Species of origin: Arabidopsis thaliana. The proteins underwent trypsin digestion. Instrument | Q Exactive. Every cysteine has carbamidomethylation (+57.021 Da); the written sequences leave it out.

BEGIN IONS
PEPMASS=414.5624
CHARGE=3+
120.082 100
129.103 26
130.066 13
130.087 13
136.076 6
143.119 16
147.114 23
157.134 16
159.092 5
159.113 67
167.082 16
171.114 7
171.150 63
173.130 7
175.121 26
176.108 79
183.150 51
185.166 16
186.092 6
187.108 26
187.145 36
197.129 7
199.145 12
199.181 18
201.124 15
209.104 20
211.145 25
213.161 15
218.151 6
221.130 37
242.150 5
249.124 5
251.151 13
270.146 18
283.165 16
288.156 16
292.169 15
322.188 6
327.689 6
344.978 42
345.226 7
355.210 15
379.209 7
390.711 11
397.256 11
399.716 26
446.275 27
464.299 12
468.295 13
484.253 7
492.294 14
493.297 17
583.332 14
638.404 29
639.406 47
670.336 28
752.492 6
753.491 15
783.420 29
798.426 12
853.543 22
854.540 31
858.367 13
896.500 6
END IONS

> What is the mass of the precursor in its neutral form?
Take the m/z, subtract 1.00728, multiply what remains by 3, and you get 1240.665 Da.

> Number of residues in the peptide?
Peptide length = 10 residues.

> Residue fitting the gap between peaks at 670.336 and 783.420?
Gap of 113.084 observed, consistent with residue mass 113.084 for leucine or isoleucine (L/I).

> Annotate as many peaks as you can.
147.11 y1 | 218.15 y2 | 355.21 y3 | 484.25 y4 | 670.34 y5 | 783.42 y6 | 896.50 y7 | 249.12 b2 | 129.10 y1-H2O | 130.09 y1-NH3 | 201.12 y2-NH3 | 221.13 a2 | 120.08 immonium F | 159.09 immonium W

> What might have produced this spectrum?
FTPLLWEHAK, 99%